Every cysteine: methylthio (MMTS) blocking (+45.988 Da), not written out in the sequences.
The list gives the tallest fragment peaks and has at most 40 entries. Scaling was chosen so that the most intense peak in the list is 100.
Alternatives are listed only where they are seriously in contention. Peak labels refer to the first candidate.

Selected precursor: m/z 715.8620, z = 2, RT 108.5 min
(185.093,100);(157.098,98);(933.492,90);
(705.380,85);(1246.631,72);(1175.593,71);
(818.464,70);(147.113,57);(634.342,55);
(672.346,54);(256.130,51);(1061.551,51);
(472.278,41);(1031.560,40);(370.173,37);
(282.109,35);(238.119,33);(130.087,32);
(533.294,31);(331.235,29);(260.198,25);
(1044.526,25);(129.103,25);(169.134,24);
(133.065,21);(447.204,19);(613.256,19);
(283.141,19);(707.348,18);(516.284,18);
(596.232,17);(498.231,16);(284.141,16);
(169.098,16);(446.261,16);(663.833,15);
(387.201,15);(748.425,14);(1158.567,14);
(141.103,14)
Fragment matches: y1 (147.11) | y2 (260.20) | y3 (331.24) | y4 (446.26) | y5 (533.29) | y6 (634.34) | y7 (705.38) | y8 (818.46) | y9 (933.49) | y10 (1061.55) | y11 (1175.59) | y12 (1246.63) | y13²⁺ (672.35) | b2 (185.09) | b3 (256.13) | b4 (370.17) | b5 (498.23) | b6 (613.26) | y1-H2O (129.10) | y1-NH3 (130.09) | y10-NH3 (1044.53) | y11-NH3 (1158.57) | y13-NH3²⁺ (663.83) | b3-H2O (238.12) | b6-NH3 (596.23) | a2 (157.10) | p-NH3²⁺ (707.35) | internal PA-CO (141.10) | internal PA (169.10) | internal PAN (283.14)
Match: SPANQDLATSDAIK - low, 50%; alternatively SPANQDIATSDAIK - low, 50%
Leucine and isoleucine cannot be told apart here.
Precursor neutral mass: 1429.709 Da

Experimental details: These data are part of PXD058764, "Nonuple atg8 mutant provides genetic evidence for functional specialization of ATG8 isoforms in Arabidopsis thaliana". The sample was sourced from Arabidopsis thaliana. Experimental condition: strain: Col-0; material: seedlings, 7-day-old; extract: streptavidin pull-down of biotinylated proteins, on-bead trypsin digest. The peptides come from proteins digested with trypsin. The instrument was Orbitrap Exploris 480, and the fragmentation method was HCD.